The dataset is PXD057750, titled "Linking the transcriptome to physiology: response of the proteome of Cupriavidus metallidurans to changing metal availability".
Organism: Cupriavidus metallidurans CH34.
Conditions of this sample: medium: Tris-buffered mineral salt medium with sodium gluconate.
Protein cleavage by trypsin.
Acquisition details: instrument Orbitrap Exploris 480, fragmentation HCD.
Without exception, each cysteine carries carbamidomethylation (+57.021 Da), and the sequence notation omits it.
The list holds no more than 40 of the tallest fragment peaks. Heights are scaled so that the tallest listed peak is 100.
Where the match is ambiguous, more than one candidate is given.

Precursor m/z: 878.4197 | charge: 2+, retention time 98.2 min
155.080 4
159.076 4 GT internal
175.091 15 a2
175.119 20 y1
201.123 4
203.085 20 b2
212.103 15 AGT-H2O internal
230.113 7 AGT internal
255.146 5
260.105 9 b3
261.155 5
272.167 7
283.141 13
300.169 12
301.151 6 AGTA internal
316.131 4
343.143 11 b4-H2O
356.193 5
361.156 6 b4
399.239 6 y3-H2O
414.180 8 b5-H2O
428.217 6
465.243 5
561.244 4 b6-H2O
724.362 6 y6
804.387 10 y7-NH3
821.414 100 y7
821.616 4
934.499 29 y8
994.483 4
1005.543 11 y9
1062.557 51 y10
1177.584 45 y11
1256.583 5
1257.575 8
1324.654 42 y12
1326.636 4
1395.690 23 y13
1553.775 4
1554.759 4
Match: MAGTAFDGALPSGYLER [0.99]
Calculated mass: 1754.8298 Da | Matched intensity: 81% | Bonds covered: 11 of 16 | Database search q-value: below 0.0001 | Protein: Regulatory protein, IclR family (Rmet_0336, Q1LRK4) | Organism: Cupriavidus metallidurans | Residues the ladder does not order: M1-A2, S12-E16